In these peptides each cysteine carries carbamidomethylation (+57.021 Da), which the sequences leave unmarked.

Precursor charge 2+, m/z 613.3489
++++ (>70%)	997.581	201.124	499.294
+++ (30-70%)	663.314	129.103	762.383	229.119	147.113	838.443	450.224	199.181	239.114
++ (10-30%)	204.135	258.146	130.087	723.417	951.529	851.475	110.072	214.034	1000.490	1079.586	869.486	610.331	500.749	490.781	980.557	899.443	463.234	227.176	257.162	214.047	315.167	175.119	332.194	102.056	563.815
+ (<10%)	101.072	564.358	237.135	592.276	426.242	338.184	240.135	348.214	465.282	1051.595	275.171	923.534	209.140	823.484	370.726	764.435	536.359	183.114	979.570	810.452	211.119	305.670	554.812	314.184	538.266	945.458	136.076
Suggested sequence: VEPLRNELQK 0.99
Modified residues: none; Molecular formula: C53H92N16O17; Error: +0.5 ppm; Matched intensity: 54%; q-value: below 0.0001; Observed mass: 1224.683 Da
Fragment matches: {"y1": 147.113, "y2": 275.171, "y8": 997.581, "y8^2": 499.294, "y9^2": 563.815, "b2": 229.119, "b7": 838.443, "b8": 951.529, "b9": 1079.586, "y1-18": 129.103, "y1-17": 130.087, "y2-18": 257.162, "y2-17": 258.146, "y8-18": 979.570, "y8-17": 980.557, "y8-17^2": 490.781, "y9-18^2": 554.812, "a2": 201.124, "a7": 810.452, "a8": 923.534, "a9": 1051.595, "internal PLRNE": 610.331, "internal PLRNEL": 723.417, "Q immonium": 101.072, "E immonium": 102.056}

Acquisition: Experimental condition: material: SDS-PAGE gel band of immunoprecipitate; treatment: immunoprecipitation with monoclonal antibody; extract: antibody pull-down, in-gel digest. Enzymatic digestion was performed using trypsin. Fragmentation | HCD.